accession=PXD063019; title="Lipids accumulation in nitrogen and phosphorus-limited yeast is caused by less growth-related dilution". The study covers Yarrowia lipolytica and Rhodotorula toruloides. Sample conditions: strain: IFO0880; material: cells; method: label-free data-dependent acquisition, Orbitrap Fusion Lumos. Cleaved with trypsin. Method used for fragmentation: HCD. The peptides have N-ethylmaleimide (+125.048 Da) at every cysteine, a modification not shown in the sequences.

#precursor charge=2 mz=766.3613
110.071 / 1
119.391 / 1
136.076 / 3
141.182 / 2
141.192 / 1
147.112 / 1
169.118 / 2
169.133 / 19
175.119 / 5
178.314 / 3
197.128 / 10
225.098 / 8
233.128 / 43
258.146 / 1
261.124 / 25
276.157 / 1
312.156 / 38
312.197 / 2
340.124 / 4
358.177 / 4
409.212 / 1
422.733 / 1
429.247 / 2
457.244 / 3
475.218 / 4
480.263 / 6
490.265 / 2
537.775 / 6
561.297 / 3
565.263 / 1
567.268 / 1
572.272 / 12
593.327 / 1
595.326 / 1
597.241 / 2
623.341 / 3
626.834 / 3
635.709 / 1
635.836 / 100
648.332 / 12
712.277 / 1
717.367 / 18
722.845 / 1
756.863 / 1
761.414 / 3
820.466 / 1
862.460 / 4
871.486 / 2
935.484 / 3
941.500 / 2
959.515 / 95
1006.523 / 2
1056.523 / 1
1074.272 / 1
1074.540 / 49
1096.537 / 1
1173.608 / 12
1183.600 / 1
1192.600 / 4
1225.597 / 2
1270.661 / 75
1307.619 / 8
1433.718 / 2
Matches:
1. SHDWADINFAVEK | 90%
Monoisotopic mass: 1530.7103 Da; Share of listed intensity explained: 7%; Cleavages seen: 9 of 12; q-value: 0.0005; Organism: Rhodotorula toruloides; Observed mass: 1530.708 Da; Stretches of unproven order: I7-N8, F9-V11
Interpreted peaks: 110.071 immonium H | 147.112 y1 | 225.098 b2 | 258.146 y2-H2O | 276.157 y2 | 340.124 b3 | 593.327 y5 | 597.241 b5 | 712.277 b6 | 722.845 y12++ | 820.466 y7 | 935.484 y8 | 1006.523 y9 | 1192.600 y10 | 1307.619 y11